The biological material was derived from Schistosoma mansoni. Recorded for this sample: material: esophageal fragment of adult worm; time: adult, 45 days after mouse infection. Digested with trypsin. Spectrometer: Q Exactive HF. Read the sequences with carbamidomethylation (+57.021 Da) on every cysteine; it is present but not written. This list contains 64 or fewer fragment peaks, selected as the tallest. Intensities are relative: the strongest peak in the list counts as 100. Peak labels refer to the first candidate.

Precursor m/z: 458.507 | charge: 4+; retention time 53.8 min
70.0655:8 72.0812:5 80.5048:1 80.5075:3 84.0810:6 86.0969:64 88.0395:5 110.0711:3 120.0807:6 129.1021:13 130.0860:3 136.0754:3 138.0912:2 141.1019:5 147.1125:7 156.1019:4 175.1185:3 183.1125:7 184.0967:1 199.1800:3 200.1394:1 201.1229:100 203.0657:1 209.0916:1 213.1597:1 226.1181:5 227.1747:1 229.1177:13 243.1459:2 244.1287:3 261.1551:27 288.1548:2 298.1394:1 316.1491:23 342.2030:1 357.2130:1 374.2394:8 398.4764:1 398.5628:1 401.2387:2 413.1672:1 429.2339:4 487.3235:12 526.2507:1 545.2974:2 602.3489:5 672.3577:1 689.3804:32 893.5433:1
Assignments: 147.1125: y1 +K, 261.1551: y2 +N, 374.2394: y3 +L, 487.3235: y4 +L, 602.3489: y5 +D, 689.3804: y6 +S, 201.1229: b2 +SI, 288.1548: b3 +S, 401.2387: b4 +I, 129.1021: y1-H2O, 130.0860: y1-NH3, 243.1459: y2-H2O, 244.1287: y2-NH3, 357.2130: y3-NH3, 672.3577: y6-NH3, 183.1125: b2-H2O, 199.1800: internal-LL-CO, 200.1394: internal-KA, 203.0657: internal-SD, 227.1747: internal-LL, 229.1177: internal-DL, 298.1394: internal-SDL-H2O, 316.1491: internal-SDL, 342.2030: internal-DLL, 429.2339: internal-SDLL, 84.0810: imm(K-NH3), 86.0969: imm(L/I), 88.0395: imm(D)
Likeliest peptide: SISIRGNSKAQSDLLNK
Conf.: 99%
Modifications: none
Theoretical neutral mass: 1829.9959 Da
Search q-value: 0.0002
Species: Schistosoma mansoni
Measured neutral mass: 1829.999 Da
Order taken from the database: S1-I2, R5-Q11